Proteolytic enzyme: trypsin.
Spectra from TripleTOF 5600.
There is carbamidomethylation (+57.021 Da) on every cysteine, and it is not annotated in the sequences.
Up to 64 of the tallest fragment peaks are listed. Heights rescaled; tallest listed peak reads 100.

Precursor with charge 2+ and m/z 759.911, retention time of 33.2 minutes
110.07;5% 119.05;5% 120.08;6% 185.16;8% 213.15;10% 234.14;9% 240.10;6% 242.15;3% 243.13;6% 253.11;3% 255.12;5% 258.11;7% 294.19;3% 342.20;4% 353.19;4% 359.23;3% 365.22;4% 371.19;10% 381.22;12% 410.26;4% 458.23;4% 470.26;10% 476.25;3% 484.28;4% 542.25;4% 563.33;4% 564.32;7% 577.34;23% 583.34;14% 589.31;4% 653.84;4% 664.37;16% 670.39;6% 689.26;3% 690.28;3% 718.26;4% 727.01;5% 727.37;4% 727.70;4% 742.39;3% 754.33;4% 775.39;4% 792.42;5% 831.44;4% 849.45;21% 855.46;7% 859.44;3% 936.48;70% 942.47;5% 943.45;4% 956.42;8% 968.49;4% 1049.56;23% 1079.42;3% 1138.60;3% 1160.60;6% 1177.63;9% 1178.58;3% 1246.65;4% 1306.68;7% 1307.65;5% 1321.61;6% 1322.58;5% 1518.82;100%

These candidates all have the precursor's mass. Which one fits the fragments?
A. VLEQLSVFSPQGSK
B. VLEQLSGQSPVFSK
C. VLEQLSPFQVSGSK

B, which is VLEQLSGQSPVFSK. For the b and y ions, the match counts are 12 for A, 19 for B and 12 for C.

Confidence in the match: 0.99
Fragment annotation: prec (1518.82), y9 (936.48), y5 (577.34), y10 (1049.56), y8 (849.45), y6 (664.37), b5 (583.34), y3 (381.22), int(LEQ) (371.19), b4 (470.26), y2 (234.14), y11 (1177.63), b8 (855.46), y12 (1306.68), imm. F (120.08), int(LE) (243.13), y11-NH3 (1160.60), b6 (670.39), b9 (942.47), y7 (792.42), y7-NH3 (775.39), b3 (342.20), y12++ (653.84), y11++ (589.31), y8-H2O (831.44), int(QL) (242.15), b11 (1138.60)